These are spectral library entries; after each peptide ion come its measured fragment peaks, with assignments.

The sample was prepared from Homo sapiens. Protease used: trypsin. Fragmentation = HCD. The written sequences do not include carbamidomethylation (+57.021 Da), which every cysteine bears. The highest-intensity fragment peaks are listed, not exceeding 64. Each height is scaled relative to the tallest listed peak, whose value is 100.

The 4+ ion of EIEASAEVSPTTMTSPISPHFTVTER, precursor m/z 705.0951
102.055	46	a1
104.053	23	immonium M
110.071	19	immonium H
120.081	28	immonium F
129.102	31	?
136.075	48	?
147.113	15	?
157.097	19	int. SP-CO
159.076	21	int. AS
171.112	28	int. PT-CO
175.119	24	y1
181.097	14	int. PT-H2O
183.149	18	?
185.092	22	int. SP
197.128	56	?
199.107	22	int. PT
199.180	20	?
201.087	35	int. EA
201.123	17	int. IS
205.100	15	int. TM-CO
215.139	100	a2
225.123	48	b2-H2O
229.117	13	int. EV
233.094	13	int. TM
243.133	33	b2
270.108	18	int. EAS-H2O
282.145	24	int. AEV-H2O
288.118	32	int. EAS
298.175	21	int. SPI
300.155	21	int. AEV
354.165	51	b3-H2O
359.154	14	int. EASA
369.176	14	?
372.176	15	b3
387.186	19	int. SAEV
405.208	14	y3
425.202	24	b4-H2O
445.230	25	y7 2+
493.755	30	y8 2+
512.234	24	b5-H2O
513.729	30	?
537.273	25	y9 2+
570.268	21	?
583.264	18	?
601.272	17	?
605.325	26	y5
619.804	16	?
634.652	22	y17 3+
642.340	95	y11 2+
685.856	44	y12 2+
712.312	15	b7-H2O
730.322	25	b7
736.379	40	y13 2+
752.392	26	y6
801.899	24	y14 2+
852.423	33	y15 2+
902.946	15	y16 2+
907.937	16	?
942.470	16	y17-H2O 2+
951.475	22	y17 2+
986.502	71	y8
1073.536	42	y9
1283.674	47	y11
1370.707	15	y12
Match confidence: firm

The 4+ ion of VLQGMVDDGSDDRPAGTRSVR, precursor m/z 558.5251
110.071	6	?
113.071	12	?
116.071	10	?
129.102	10	?
143.081	13	?
145.097	9	?
161.074	7	int. GM-CO
161.091	7	?
168.076	10	?
171.076	10	?
175.119	13	y1
185.164	73	a2
189.069	9	int. GM
189.086	8	?
203.121	8	?
213.159	24	b2
242.149	9	int. LQ
272.134	6	int. DR
300.100	12	?
317.126	7	int. QGM
333.864	31	y9 3+
371.172	12	?
372.207	46	y10 3+
399.170	6	?
422.243	22	y8 2+
458.566	100	y13 3+
491.782	12	y9-NH3 2+
496.909	55	y14 3+
500.293	52	y9 2+
500.984	35	?
501.235	40	?
513.211	8	?
533.245	11	?
535.250	50	y15 3+
536.244	6	?
548.801	7	y10-H2O 2+
549.295	13	y10-NH3 2+
568.273	38	y16 3+
595.281	7	?
606.806	6	y11-NH3 2+
611.954	11	y17 3+
612.287	17	y17 3+ isotope
628.239	8	?
630.960	69	y18 3+
657.328	6	?
661.643	8	?
661.968	11	?
667.646	12	?
667.972	60	?
673.644	9	y19 3+
678.342	9	y13-H2O 2+
678.836	18	y13-NH3 2+
687.346	15	y13 2+
735.855	6	y14-H2O 2+
736.349	12	y14-NH3 2+
743.321	11	?
744.857	10	y14 2+
784.858	6	?
793.862	11	y15-NH3 2+
843.375	6	?
891.355	20	?
910.354	7	?
1004.439	11	?
1023.445	6	?
Match confidence: firm

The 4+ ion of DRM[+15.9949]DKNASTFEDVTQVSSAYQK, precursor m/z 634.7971
101.072	31	immonium Q
102.055	14	immonium E
110.072	22	?
119.082	13	?
120.081	78	immonium F
129.066	17	?
129.102	69	y1-H2O
130.086	25	y1-NH3
136.076	79	immonium Y
147.113	34	y1
158.092	9	?
169.134	24	?
175.119	24	?
181.097	11	?
183.113	20	int. VT-H2O
187.108	18	int. VS
199.181	22	?
200.139	10	?
201.123	15	int. VT
212.103	9	int. TQ-H2O
217.137	23	?
221.128	20	int. TF-CO
227.176	9	?
228.098	21	int. SSA-H2O
230.081	24	?
230.113	24	int. TQ
233.164	9	?
239.150	9	?
240.134	17	?
245.131	16	?
246.108	10	int. SSA
247.108	9	?
249.123	19	int. TF
257.161	22	y2-H2O
258.144	35	y2-NH3
275.171	21	y2
277.118	14	int. FE
292.129	22	int. YQ
298.139	12	?
381.177	10	?
392.145	20	int. FED
403.199	9	?
409.171	14	int. SSAY
438.239	29	y3
470.198	13	b4-CH4SO
493.192	9	int. TFED
509.281	16	?
534.194	16	b4
592.260	16	?
596.304	32	y5
656.284	16	b11 2+
662.288	9	b5
681.799	24	?
683.336	100	y6
704.793	10	b12-H2O 2+
705.289	12	b12-NH3 2+
713.799	86	b12 2+
782.405	47	y7
826.369	8	?
847.353	10	?
893.438	16	y8-NH3
910.462	12	y8
956.453	11	?
957.452	24	?
Match confidence: firm